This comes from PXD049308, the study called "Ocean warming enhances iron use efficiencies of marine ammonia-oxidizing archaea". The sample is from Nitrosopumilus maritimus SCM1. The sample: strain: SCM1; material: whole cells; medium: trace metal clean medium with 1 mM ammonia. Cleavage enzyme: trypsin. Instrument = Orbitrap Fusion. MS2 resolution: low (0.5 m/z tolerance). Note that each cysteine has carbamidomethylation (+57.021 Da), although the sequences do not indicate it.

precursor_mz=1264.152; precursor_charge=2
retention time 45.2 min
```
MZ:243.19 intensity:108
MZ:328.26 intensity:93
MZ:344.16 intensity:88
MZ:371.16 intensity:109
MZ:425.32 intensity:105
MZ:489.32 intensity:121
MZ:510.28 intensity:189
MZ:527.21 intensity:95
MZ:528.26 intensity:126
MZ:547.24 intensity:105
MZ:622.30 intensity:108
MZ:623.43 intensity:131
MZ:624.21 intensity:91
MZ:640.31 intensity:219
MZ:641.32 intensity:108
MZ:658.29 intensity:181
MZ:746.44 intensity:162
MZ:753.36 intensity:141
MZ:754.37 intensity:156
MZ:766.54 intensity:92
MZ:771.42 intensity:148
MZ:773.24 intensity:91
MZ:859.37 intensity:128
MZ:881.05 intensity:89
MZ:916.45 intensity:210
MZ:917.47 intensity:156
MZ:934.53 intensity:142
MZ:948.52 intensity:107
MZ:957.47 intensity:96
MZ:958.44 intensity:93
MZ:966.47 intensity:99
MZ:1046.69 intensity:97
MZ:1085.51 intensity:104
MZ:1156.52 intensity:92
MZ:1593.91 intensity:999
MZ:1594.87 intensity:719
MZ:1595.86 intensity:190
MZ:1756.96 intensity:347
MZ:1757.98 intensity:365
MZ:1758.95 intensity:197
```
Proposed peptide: SQQNSLIYPTGYMANLGSISAIAK
Confidence: 0.90
Modifications: none
Calculated mass: 2526.2788 Da
Share of listed intensity explained: 62%
Bonds covered: 7 of 23
Source protein: 8-amino-7-oxononanoate synthase (Nmar_0819, A9A5K4)
Location: 88-111
Precursor neutral mass: 2526.289 Da
Residues whose order the peaks leave open: S1-Q2, N4-L6, P9-L16, G17-I19, S20-K24
Peak identities: y5 (489.32), y8 (746.44), y16 (1593.91), y17 (1756.96), y22^2 (1156.52), b3 (344.16), b6 (658.29), b7 (771.42), b8 (934.53), b5-H2O (527.21), b5-NH3 (528.26), b6-H2O (640.31), b7-H2O (753.36), b7-NH3 (754.37), b8-H2O (916.45), y16 isotope (1594.87), y17 isotope (1757.98)